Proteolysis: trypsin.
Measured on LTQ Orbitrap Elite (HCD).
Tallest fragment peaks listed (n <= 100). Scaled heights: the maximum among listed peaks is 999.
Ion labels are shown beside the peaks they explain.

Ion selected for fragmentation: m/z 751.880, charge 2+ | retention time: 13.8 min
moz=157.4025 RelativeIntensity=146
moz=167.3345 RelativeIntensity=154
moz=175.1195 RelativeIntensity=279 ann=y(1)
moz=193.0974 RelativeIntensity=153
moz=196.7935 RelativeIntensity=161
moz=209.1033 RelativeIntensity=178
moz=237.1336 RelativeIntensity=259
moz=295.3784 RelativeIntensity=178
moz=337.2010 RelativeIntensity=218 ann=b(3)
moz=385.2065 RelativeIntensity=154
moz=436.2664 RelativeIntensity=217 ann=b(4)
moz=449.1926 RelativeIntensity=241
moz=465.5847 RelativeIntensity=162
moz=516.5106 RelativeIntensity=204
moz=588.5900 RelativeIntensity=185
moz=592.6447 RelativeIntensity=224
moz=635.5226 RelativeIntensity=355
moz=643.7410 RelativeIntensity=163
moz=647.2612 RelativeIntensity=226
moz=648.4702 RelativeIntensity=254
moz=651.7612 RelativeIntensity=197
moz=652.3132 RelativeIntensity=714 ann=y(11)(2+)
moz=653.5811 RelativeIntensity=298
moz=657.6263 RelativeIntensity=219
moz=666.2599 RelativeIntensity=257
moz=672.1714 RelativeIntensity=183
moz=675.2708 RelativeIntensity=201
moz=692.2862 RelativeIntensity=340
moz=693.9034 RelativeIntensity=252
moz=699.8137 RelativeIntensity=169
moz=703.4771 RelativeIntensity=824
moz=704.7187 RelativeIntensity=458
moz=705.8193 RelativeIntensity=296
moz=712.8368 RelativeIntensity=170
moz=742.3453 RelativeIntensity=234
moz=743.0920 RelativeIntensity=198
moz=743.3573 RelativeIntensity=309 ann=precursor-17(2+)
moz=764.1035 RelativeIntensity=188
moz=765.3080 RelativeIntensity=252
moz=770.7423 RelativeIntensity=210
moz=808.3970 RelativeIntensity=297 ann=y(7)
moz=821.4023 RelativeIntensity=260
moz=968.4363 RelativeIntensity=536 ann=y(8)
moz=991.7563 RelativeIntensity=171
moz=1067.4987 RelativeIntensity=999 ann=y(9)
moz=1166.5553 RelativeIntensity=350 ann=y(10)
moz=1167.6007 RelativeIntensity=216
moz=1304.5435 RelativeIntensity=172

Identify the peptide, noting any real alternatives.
{"KAHVVC(cam)PYSNATR": "99%"}

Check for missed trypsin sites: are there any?
Missed cleavages: 1; C-terminal to K1.

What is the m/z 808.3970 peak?
Identity of m/z 808.3970: y(7) - the last 7 residues (PYSNATR), charge 1+.

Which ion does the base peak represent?
That's y(9) at m/z 1067.4987, in other words the last 9 residues (VCPYSNATR), charge 1+.